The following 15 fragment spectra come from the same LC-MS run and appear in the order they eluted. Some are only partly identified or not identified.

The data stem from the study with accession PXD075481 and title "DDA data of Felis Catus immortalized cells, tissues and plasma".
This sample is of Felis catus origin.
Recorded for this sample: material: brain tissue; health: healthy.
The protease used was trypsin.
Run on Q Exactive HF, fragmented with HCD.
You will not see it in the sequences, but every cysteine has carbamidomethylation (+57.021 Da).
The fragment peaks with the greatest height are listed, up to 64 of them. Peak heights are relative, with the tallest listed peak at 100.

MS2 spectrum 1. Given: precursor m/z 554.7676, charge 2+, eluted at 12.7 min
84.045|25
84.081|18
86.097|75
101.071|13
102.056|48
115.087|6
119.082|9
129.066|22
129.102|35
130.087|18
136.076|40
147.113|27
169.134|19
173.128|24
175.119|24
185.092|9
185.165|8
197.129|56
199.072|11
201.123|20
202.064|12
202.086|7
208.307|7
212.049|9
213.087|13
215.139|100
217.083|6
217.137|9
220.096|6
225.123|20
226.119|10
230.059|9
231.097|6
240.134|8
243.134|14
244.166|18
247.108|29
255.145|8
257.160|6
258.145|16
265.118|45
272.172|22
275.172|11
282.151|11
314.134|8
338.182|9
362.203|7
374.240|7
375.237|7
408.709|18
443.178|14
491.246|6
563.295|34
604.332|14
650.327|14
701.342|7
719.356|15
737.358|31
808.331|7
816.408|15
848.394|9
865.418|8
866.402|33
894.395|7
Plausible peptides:
1. EIESSPQYR (prob. 95%)
Protein's organism: Felis catus
Ions assigned:
84.045|25 imm E-H2O
84.081|18 unassigned
86.097|75 imm L/I
101.071|13 imm Q
102.056|48 a1+
115.087|6 unassigned
119.082|9 unassigned
129.066|22 unassigned
129.102|35 unassigned
130.087|18 unassigned
136.076|40 imm Y
147.113|27 unassigned
169.134|19 unassigned
173.128|24 unassigned
175.119|24 y1+
185.092|9 int SP
185.165|8 unassigned
197.129|56 unassigned
199.072|11 int ES-H2O
201.123|20 unassigned
202.064|12 unassigned
202.086|7 unassigned
208.307|7 unassigned
212.049|9 unassigned
213.087|13 unassigned
215.139|100 a2+
217.083|6 int ES
217.137|9 unassigned
220.096|6 unassigned
225.123|20 b2-H2O+
226.119|10 int PQ
230.059|9 unassigned
231.097|6 unassigned
240.134|8 unassigned
243.134|14 b2+
244.166|18 unassigned
247.108|29 unassigned
255.145|8 unassigned
257.160|6 unassigned
258.145|16 unassigned
265.118|45 unassigned
272.172|22 unassigned
275.172|11 unassigned
282.151|11 y4++
314.134|8 unassigned
338.182|9 y2+
362.203|7 unassigned
374.240|7 unassigned
375.237|7 unassigned
408.709|18 unassigned
443.178|14 unassigned
491.246|6 unassigned
563.295|34 y4+
604.332|14 unassigned
650.327|14 y5+
701.342|7 unassigned
719.356|15 unassigned
737.358|31 y6+
808.331|7 unassigned
816.408|15 unassigned
848.394|9 y7-H2O+
865.418|8 unassigned
866.402|33 y7+
894.395|7 unassigned

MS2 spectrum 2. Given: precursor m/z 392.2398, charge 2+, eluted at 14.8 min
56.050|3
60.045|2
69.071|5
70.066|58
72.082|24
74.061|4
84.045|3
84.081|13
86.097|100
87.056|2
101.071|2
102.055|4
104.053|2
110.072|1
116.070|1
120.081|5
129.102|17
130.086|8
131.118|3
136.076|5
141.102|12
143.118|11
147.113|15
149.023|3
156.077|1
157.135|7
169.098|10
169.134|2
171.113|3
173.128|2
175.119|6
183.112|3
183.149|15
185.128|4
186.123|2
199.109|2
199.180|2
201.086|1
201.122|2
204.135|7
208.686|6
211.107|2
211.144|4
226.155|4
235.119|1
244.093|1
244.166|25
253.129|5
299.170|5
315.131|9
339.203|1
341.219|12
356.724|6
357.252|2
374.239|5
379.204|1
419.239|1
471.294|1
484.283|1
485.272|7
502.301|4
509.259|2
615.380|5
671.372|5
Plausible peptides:
1. APIQGLGK (prob. 95%)
Protein's organism: Felis catus
Ions assigned:
56.050|3 unassigned
60.045|2 unassigned
69.071|5 unassigned
70.066|58 imm P
72.082|24 unassigned
74.061|4 unassigned
84.045|3 imm Q-NH3
84.081|13 imm K-NH3
86.097|100 imm L/I
87.056|2 unassigned
101.071|2 imm Q
102.055|4 unassigned
104.053|2 unassigned
110.072|1 unassigned
116.070|1 unassigned
120.081|5 unassigned
129.102|17 y1-H2O+
130.086|8 y1-NH3+
131.118|3 unassigned
136.076|5 unassigned
141.102|12 a2+
143.118|11 int GL-CO
147.113|15 y1+
149.023|3 unassigned
156.077|1 unassigned
157.135|7 unassigned
169.098|10 b2+
169.134|2 unassigned
171.113|3 int GL
173.128|2 unassigned
175.119|6 unassigned
183.112|3 unassigned
183.149|15 int PI-CO
185.128|4 unassigned
186.123|2 y2-H2O+
199.109|2 unassigned
199.180|2 unassigned
201.086|1 unassigned
201.122|2 unassigned
204.135|7 y2+
208.686|6 unassigned
211.107|2 unassigned
211.144|4 int PI
226.155|4 unassigned
235.119|1 unassigned
244.093|1 unassigned
244.166|25 unassigned
253.129|5 unassigned
299.170|5 int IQG
315.131|9 unassigned
339.203|1 int PIQ
341.219|12 unassigned
356.724|6 y7++
357.252|2 unassigned
374.239|5 y4+
379.204|1 unassigned
419.239|1 unassigned
471.294|1 unassigned
484.283|1 unassigned
485.272|7 y5-NH3+
502.301|4 y5+
509.259|2 unassigned
615.380|5 y6+
671.372|5 unassigned

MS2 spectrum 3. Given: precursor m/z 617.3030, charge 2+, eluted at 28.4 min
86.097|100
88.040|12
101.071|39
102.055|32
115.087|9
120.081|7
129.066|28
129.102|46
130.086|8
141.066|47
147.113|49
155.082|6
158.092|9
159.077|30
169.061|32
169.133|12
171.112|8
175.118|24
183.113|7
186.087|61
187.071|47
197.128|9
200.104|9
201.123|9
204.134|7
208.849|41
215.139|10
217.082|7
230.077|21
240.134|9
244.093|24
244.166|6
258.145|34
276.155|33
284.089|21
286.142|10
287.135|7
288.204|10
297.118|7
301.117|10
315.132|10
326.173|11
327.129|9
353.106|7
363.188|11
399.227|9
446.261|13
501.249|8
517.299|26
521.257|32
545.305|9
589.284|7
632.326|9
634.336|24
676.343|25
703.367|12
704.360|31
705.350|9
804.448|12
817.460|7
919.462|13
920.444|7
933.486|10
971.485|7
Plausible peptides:
1. GAGEDGLLSASEK (prob. 99%)
Protein's organism: Felis catus
Ions assigned:
86.097|100 imm L/I
88.040|12 imm D
101.071|39 a2+
102.055|32 imm E
115.087|9 unassigned
120.081|7 unassigned
129.066|28 b2+
129.102|46 y1-H2O+
130.086|8 y1-NH3+
141.066|47 unassigned
147.113|49 y1+
155.082|6 unassigned
158.092|9 a3+
159.077|30 unassigned
169.061|32 unassigned
169.133|12 unassigned
171.112|8 unassigned
175.118|24 unassigned
183.113|7 unassigned
186.087|61 b3+
187.071|47 unassigned
197.128|9 unassigned
200.104|9 unassigned
201.123|9 unassigned
204.134|7 unassigned
208.849|41 unassigned
215.139|10 unassigned
217.082|7 unassigned
230.077|21 unassigned
240.134|9 unassigned
244.093|24 unassigned
244.166|6 unassigned
258.145|34 y2-H2O+
276.155|33 y2+
284.089|21 unassigned
286.142|10 int DGL
287.135|7 a4+
288.204|10 unassigned
297.118|7 b4-H2O+
301.117|10 unassigned
315.132|10 b4+
326.173|11 unassigned
327.129|9 unassigned
353.106|7 unassigned
363.188|11 y3+
399.227|9 unassigned
446.261|13 unassigned
501.249|8 unassigned
517.299|26 unassigned
521.257|32 y5+
545.305|9 unassigned
589.284|7 unassigned
632.326|9 unassigned
634.336|24 y6+
676.343|25 unassigned
703.367|12 unassigned
704.360|31 unassigned
705.350|9 unassigned
804.448|12 y8+
817.460|7 unassigned
919.462|13 unassigned
920.444|7 unassigned
933.486|10 unassigned
971.485|7 unassigned
Probable co-eluting peptide: ANDDLADAGLEK, 2+, precursor 616.30. Ions: b3+ 301.117, y4+ 446.261, y5+ 517.299, y6+ 632.326, y7+ 703.367

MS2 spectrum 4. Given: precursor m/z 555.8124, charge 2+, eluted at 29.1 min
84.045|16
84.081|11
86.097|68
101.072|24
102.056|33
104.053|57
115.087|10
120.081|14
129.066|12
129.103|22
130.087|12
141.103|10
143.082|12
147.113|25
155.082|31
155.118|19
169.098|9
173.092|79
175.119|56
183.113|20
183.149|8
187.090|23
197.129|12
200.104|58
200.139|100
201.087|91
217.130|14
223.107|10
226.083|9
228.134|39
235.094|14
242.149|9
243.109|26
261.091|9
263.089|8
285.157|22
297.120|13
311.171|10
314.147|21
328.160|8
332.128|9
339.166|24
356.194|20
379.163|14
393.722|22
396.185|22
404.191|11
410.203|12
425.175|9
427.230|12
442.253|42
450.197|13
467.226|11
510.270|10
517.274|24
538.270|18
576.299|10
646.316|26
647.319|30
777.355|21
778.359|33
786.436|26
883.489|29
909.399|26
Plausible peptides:
1. NLPPLTEAQK (prob. 60%)
Ions assigned:
84.045|16 imm E-H2O
84.081|11 imm K-NH3
86.097|68 imm L/I
101.072|24 imm Q
102.056|33 imm E
104.053|57 unassigned
115.087|10 unassigned
120.081|14 unassigned
129.066|12 unassigned
129.103|22 y1-H2O+
130.087|12 y1-NH3+
141.103|10 unassigned
143.082|12 unassigned
147.113|25 y1+
155.082|31 unassigned
155.118|19 unassigned
169.098|9 unassigned
173.092|79 unassigned
175.119|56 unassigned
183.113|20 unassigned
183.149|8 unassigned
187.090|23 unassigned
197.129|12 unassigned
200.104|58 unassigned
200.139|100 a2+
201.087|91 unassigned
217.130|14 unassigned
223.107|10 unassigned
226.083|9 unassigned
228.134|39 b2+
235.094|14 unassigned
242.149|9 unassigned
243.109|26 unassigned
261.091|9 unassigned
263.089|8 unassigned
285.157|22 unassigned
297.120|13 unassigned
311.171|10 unassigned
314.147|21 unassigned
328.160|8 unassigned
332.128|9 unassigned
339.166|24 unassigned
356.194|20 unassigned
379.163|14 unassigned
393.722|22 y7++
396.185|22 unassigned
404.191|11 unassigned
410.203|12 unassigned
425.175|9 unassigned
427.230|12 unassigned
442.253|42 y8++
450.197|13 unassigned
467.226|11 unassigned
510.270|10 unassigned
517.274|24 unassigned
538.270|18 unassigned
576.299|10 y5+
646.316|26 unassigned
647.319|30 unassigned
777.355|21 unassigned
778.359|33 unassigned
786.436|26 y7+
883.489|29 y8+
909.399|26 unassigned
Probable co-eluting peptide: AEMMELNDR, 2+, precursor 554.74. Ions: y1+ 175.119, b2+ 201.087, b3+ 332.128, y3+ 404.191, y4+ 517.274, y5+ 646.316, y6+ 777.355

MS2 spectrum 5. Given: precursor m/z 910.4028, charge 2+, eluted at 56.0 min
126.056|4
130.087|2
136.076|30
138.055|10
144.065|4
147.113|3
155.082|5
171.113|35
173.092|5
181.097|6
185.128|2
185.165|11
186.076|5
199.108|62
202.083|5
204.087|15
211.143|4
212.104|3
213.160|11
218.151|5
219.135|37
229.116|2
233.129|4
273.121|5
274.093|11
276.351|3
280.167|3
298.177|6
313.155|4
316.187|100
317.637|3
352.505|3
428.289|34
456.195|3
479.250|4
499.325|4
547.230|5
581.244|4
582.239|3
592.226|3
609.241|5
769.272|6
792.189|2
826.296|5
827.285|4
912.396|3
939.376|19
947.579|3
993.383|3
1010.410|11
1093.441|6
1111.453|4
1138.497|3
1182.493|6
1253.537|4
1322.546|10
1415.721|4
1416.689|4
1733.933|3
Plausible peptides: none found

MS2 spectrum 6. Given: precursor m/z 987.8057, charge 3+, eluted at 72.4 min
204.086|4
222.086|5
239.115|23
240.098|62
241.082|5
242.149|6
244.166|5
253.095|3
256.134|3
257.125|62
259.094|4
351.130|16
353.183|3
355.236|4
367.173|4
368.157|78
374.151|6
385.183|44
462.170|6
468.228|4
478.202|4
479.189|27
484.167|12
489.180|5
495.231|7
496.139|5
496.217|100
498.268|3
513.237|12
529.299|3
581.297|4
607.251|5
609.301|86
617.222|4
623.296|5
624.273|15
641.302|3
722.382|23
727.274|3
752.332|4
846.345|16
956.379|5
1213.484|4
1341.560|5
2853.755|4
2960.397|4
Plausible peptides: none found

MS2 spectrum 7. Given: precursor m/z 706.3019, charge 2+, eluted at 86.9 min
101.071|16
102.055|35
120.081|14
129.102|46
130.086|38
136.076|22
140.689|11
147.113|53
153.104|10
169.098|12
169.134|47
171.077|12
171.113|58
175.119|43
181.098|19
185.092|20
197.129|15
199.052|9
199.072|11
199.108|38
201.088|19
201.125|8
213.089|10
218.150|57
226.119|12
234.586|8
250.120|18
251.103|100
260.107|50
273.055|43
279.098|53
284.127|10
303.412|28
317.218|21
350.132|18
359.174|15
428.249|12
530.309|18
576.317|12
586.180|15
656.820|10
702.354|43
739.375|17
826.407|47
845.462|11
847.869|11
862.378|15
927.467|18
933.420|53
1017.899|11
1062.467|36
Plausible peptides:
1. DYAEACGDAAAAAR (prob. 98%)
Protein's organism: Felis catus
Ions assigned:
101.071|16 unassigned
102.055|35 imm E
120.081|14 unassigned
129.102|46 unassigned
130.086|38 unassigned
136.076|22 imm Y
140.689|11 unassigned
147.113|53 unassigned
153.104|10 unassigned
169.098|12 unassigned
169.134|47 unassigned
171.077|12 unassigned
171.113|58 unassigned
175.119|43 y1+
181.098|19 unassigned
185.092|20 unassigned
197.129|15 unassigned
199.052|9 unassigned
199.072|11 unassigned
199.108|38 unassigned
201.088|19 unassigned
201.125|8 unassigned
213.089|10 unassigned
218.150|57 unassigned
226.119|12 unassigned
234.586|8 unassigned
250.120|18 unassigned
251.103|100 a2+
260.107|50 unassigned
273.055|43 unassigned
279.098|53 b2+
284.127|10 unassigned
303.412|28 unassigned
317.218|21 unassigned
350.132|18 b3+
359.174|15 unassigned
428.249|12 unassigned
530.309|18 y6+
576.317|12 unassigned
586.180|15 unassigned
656.820|10 unassigned
702.354|43 y8+
739.375|17 unassigned
826.407|47 unassigned
845.462|11 unassigned
847.869|11 unassigned
862.378|15 y9+
927.467|18 unassigned
933.420|53 y10+
1017.899|11 unassigned
1062.467|36 y11+

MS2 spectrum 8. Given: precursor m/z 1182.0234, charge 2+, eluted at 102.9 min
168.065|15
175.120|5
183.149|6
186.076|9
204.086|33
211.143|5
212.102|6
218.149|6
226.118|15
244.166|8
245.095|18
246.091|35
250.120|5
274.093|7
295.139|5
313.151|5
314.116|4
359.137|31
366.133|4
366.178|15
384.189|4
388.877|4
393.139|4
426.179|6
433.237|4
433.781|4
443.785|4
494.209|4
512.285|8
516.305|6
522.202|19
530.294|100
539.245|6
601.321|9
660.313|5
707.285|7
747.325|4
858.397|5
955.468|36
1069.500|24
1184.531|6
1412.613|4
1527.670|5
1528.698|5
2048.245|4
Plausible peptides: unknown

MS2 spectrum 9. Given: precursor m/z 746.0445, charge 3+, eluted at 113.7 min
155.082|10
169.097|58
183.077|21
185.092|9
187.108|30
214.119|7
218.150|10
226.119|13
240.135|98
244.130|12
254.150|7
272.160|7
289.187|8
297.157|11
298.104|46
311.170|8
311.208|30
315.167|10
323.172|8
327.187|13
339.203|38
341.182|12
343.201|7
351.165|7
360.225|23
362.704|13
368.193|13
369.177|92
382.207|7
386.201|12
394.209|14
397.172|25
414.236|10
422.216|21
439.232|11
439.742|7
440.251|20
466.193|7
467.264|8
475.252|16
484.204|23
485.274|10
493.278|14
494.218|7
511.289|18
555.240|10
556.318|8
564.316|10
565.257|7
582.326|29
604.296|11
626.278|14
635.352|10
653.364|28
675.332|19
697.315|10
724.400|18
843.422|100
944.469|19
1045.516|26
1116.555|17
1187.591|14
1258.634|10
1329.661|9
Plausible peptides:
1. [-17.0265]-QADVPAAVTAAAAATTPAAEDAAAK (prob. 99%)
Protein's organism: Felis catus
Ions assigned:
155.082|10 a2+
169.097|58 unassigned
183.077|21 b2+
185.092|9 unassigned
187.108|30 unassigned
214.119|7 int AAA
218.150|10 y2+
226.119|13 int TAA-H2O
240.135|98 int PAA
244.130|12 int TAA
254.150|7 unassigned
272.160|7 y3-NH3+
289.187|8 y3+
297.157|11 unassigned
298.104|46 b3+
311.170|8 unassigned
311.208|30 unassigned
315.167|10 int TAAA
323.172|8 unassigned
327.187|13 unassigned
339.203|38 int VPAA
341.182|12 int TPAA
343.201|7 y4-NH3+
351.165|7 unassigned
360.225|23 y4+
362.704|13 unassigned
368.193|13 unassigned
369.177|92 a4+
382.207|7 unassigned
386.201|12 unassigned
394.209|14 unassigned
397.172|25 b4+
414.236|10 unassigned
422.216|21 y9++
439.232|11 unassigned
439.742|7 unassigned
440.251|20 int PAAVT
466.193|7 unassigned
467.264|8 unassigned
475.252|16 y5+
484.204|23 int PAAED
485.274|10 unassigned
493.278|14 unassigned
494.218|7 unassigned
511.289|18 int PAAVTA
555.240|10 int PAAEDA
556.318|8 unassigned
564.316|10 unassigned
565.257|7 b6+
582.326|29 unassigned
604.296|11 y6+
626.278|14 unassigned
635.352|10 unassigned
653.364|28 unassigned
675.332|19 y7+
697.315|10 unassigned
724.400|18 unassigned
843.422|100 y9+
944.469|19 y10+
1045.516|26 y11+
1116.555|17 y12+
1187.591|14 y13+
1258.634|10 y14+
1329.661|9 y15+

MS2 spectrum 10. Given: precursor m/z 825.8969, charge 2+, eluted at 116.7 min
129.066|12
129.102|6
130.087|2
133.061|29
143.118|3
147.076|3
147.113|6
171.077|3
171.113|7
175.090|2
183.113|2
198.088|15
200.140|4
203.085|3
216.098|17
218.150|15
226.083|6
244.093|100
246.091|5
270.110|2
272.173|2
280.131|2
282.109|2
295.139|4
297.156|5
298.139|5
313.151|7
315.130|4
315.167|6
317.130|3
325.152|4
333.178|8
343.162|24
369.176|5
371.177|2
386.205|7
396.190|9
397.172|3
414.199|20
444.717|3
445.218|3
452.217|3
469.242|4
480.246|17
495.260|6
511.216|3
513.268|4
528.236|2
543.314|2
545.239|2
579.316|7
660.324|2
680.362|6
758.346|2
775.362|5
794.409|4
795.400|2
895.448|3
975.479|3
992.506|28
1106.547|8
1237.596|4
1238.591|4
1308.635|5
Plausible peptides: no reliable match

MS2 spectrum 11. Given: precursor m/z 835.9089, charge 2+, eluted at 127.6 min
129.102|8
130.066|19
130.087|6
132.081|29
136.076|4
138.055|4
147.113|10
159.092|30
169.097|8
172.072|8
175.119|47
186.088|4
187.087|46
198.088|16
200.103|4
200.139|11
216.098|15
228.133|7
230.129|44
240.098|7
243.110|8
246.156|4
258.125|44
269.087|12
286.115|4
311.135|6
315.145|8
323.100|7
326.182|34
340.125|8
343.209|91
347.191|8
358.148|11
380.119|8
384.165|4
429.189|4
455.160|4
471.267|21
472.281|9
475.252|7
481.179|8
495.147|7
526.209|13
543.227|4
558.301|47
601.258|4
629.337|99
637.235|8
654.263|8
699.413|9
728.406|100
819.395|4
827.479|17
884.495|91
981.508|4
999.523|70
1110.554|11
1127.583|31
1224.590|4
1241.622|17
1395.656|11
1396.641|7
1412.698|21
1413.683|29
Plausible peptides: unknown

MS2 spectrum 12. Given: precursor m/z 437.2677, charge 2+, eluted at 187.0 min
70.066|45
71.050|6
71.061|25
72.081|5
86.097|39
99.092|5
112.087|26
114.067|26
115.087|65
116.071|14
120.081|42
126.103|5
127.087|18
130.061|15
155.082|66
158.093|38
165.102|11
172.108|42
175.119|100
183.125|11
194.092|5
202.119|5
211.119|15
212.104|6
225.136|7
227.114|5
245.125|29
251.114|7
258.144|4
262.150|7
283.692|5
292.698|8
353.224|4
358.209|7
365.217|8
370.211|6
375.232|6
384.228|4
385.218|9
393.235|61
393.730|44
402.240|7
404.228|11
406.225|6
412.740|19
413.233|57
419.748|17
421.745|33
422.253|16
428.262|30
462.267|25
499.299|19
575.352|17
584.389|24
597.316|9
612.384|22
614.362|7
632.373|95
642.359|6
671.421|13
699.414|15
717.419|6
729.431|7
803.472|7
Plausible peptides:
1. TQRLLSR (prob. 20%)
2. RVDKLSR (prob. 10%)
Ions assigned for the leading candidate:
70.066|45 unassigned
71.050|6 unassigned
71.061|25 unassigned
72.081|5 unassigned
86.097|39 imm L/I
99.092|5 unassigned
112.087|26 imm R-NH3
114.067|26 unassigned
115.087|65 unassigned
116.071|14 unassigned
120.081|42 unassigned
126.103|5 unassigned
127.087|18 unassigned
130.061|15 unassigned
155.082|66 unassigned
158.093|38 y1-NH3+
165.102|11 unassigned
172.108|42 unassigned
175.119|100 y1+
183.125|11 unassigned
194.092|5 unassigned
202.119|5 a2+
211.119|15 unassigned
212.104|6 b2-H2O+
225.136|7 unassigned
227.114|5 unassigned
245.125|29 y2-NH3+
251.114|7 unassigned
258.144|4 unassigned
262.150|7 y2+
283.692|5 unassigned
292.698|8 unassigned
353.224|4 unassigned
358.209|7 y3-NH3+
365.217|8 unassigned
370.211|6 unassigned
375.232|6 y3+
384.228|4 unassigned
385.218|9 unassigned
393.235|61 unassigned
393.730|44 unassigned
402.240|7 unassigned
404.228|11 unassigned
406.225|6 unassigned
412.740|19 unassigned
413.233|57 unassigned
419.748|17 unassigned
421.745|33 unassigned
422.253|16 unassigned
428.262|30 precursor-H2O++
462.267|25 unassigned
499.299|19 b4+
575.352|17 unassigned
584.389|24 a5+
597.316|9 unassigned
612.384|22 b5+
614.362|7 unassigned
632.373|95 unassigned
642.359|6 unassigned
671.421|13 a6+
699.414|15 b6+
717.419|6 unassigned
729.431|7 unassigned
803.472|7 unassigned

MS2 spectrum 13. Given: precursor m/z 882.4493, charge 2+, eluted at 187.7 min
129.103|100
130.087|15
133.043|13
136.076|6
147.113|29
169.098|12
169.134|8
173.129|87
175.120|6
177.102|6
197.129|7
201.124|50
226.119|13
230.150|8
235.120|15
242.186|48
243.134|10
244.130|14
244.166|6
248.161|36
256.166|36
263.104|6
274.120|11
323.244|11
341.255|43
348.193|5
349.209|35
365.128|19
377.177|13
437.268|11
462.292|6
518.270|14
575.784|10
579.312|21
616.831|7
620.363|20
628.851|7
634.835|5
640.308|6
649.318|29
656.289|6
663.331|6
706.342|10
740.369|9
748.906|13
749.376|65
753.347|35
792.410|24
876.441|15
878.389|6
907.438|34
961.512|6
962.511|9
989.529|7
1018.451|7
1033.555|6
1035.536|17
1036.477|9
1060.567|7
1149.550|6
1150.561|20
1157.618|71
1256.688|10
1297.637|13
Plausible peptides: not identified

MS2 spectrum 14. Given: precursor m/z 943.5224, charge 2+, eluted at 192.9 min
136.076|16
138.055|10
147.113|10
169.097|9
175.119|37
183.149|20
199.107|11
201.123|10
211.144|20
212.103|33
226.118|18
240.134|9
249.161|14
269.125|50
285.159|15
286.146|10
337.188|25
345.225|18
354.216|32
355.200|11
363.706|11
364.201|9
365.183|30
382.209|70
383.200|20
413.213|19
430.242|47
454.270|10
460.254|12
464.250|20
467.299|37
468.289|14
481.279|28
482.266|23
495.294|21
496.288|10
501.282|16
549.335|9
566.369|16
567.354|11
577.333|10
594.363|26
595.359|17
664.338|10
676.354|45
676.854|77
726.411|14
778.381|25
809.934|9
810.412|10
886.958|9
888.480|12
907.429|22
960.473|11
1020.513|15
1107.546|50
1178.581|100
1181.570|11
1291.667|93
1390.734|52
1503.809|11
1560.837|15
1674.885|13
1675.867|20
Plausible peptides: no reliable match
Some peaks fit a peptide that may have been co-isolated: LPNGLVIASLENYAPASR, 2+, precursor 943.00. Ions: y1+ 175.119, b2+ 211.144, b4+ 382.209, y4+ 430.242, b5+ 495.294, y5+ 501.282, b6+ 594.363, y6+ 664.338, y7+ 778.381, y8+ 907.429, y9+ 1020.513, y10+ 1107.546, y11+ 1178.581, y12+ 1291.667, y13+ 1390.734, y14+ 1503.809, y15+ 1560.837, y16+ 1674.885

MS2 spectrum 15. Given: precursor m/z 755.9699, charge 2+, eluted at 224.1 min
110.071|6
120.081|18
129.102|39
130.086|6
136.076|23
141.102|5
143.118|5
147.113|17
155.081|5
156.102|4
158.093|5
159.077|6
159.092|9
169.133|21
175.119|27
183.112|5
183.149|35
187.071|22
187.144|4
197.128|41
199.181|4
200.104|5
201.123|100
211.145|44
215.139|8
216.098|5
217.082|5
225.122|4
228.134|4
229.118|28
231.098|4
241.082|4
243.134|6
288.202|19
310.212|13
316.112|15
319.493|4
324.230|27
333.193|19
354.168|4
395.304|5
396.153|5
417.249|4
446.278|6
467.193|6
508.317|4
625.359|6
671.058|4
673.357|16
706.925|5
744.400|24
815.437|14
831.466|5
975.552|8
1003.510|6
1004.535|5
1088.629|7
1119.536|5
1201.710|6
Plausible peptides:
1. VPLLLTDLSLLWK (prob. 95%)
Protein's organism: Felis catus
Ions assigned:
110.071|6 unassigned
120.081|18 unassigned
129.102|39 y1-H2O+
130.086|6 y1-NH3+
136.076|23 unassigned
141.102|5 unassigned
143.118|5 unassigned
147.113|17 y1+
155.081|5 unassigned
156.102|4 unassigned
158.093|5 unassigned
159.077|6 unassigned
159.092|9 imm W
169.133|21 a2+
175.119|27 unassigned
183.112|5 unassigned
183.149|35 unassigned
187.071|22 unassigned
187.144|4 unassigned
197.128|41 b2+
199.181|4 unassigned
200.104|5 unassigned
201.123|100 unassigned
211.145|44 unassigned
215.139|8 unassigned
216.098|5 unassigned
217.082|5 unassigned
225.122|4 unassigned
228.134|4 unassigned
229.118|28 unassigned
231.098|4 unassigned
241.082|4 unassigned
243.134|6 unassigned
288.202|19 unassigned
310.212|13 b3+
316.112|15 unassigned
319.493|4 unassigned
324.230|27 unassigned
333.193|19 y2+
354.168|4 unassigned
395.304|5 unassigned
396.153|5 unassigned
417.249|4 unassigned
446.278|6 y3+
467.193|6 unassigned
508.317|4 unassigned
625.359|6 unassigned
671.058|4 unassigned
673.357|16 unassigned
706.925|5 unassigned
744.400|24 unassigned
815.437|14 unassigned
831.466|5 unassigned
975.552|8 y8+
1003.510|6 unassigned
1004.535|5 unassigned
1088.629|7 y9+
1119.536|5 unassigned
1201.710|6 y10+